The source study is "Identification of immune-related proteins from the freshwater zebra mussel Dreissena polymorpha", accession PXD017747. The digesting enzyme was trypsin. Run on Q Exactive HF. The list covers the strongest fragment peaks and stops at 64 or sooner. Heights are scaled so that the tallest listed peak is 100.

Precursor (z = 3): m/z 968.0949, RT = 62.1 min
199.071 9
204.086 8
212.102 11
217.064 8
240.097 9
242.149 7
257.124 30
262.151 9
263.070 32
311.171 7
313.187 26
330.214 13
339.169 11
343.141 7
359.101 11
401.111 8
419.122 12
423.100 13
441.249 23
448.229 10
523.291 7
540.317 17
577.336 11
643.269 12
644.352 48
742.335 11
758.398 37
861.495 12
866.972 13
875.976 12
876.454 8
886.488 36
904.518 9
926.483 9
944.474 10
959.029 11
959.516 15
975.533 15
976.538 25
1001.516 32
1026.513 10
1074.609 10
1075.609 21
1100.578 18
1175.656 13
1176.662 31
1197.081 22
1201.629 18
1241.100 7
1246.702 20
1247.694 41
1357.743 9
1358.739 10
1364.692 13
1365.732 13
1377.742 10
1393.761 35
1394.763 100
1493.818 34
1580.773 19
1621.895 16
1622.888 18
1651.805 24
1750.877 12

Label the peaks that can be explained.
[(262.151, "y2"), (448.229, "y3"), (644.352, "y5"), (758.398, "y6"), (886.488, "y7"), (1001.516, "y8"), (1100.578, "y9"), (1201.629, "y10"), (1364.692, "y11"), (1580.773, "y13"), (1651.805, "y14"), (1750.877, "y15"), (944.474, "y16++"), (1197.081, "y20++"), (263.070, "b2"), (423.100, "b3"), (199.071, "b2-CH4SO"), (359.101, "b3-CH4SO"), (311.171, "internal NPV"), (343.141, "internal PNM"), (643.269, "internal PNMYH"), (742.335, "internal PNMYHV")]

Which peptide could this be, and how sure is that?
M[Oxidation]DC[Carbamidomethyl]SPNMYHVASEYTVDKNPVWSR
Match confidence: near certain
Likely interfering peptide: ALQQVFATVNGARPYAVK (2+, m/z 967.04): b3 313.187, b4 441.249, b5 540.317, y5 577.336, y8 861.495, y9 975.533, y10 1074.609, y11 1175.656, y13 1393.761